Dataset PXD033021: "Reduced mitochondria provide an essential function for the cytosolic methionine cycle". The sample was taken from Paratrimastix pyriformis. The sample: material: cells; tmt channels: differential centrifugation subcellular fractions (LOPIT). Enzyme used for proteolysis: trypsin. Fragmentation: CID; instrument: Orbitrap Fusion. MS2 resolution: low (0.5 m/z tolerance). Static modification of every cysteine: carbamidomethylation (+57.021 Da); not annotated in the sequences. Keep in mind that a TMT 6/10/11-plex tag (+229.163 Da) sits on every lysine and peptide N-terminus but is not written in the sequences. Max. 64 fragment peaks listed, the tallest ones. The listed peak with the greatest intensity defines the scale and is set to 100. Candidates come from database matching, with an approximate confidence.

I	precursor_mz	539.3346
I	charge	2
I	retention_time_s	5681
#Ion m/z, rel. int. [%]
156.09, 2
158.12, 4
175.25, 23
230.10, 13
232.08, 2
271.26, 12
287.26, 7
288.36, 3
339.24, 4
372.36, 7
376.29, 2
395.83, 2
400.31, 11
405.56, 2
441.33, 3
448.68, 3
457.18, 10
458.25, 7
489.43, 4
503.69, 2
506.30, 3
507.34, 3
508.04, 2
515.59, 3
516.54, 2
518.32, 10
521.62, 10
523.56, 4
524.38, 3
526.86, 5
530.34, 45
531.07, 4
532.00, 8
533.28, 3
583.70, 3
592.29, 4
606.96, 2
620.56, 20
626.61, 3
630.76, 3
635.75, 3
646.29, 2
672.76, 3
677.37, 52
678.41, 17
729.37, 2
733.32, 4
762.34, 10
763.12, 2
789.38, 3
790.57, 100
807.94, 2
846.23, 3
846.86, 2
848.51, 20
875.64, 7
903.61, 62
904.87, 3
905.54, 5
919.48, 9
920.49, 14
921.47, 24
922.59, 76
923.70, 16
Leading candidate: GLGYGILR (0.50); or GLGYGLLR (0.50)
The sequence fits with Ile and with Leu.
Precursor neutral mass: 1076.655 Da
Interpreted peaks (first sequence): 158.12 y_1-NH3, 175.25 y_1, 230.10 y_4++, 271.26 y_2-NH3, 287.26 b_1, 372.36 a_2, 400.31 b_2, 441.33 y_4-NH3, 457.18 b_3, 530.34 prec-H2O++, 620.56 b_4, 677.37 b_5, 790.57 b_6, 875.64 a_7, 903.61 b_7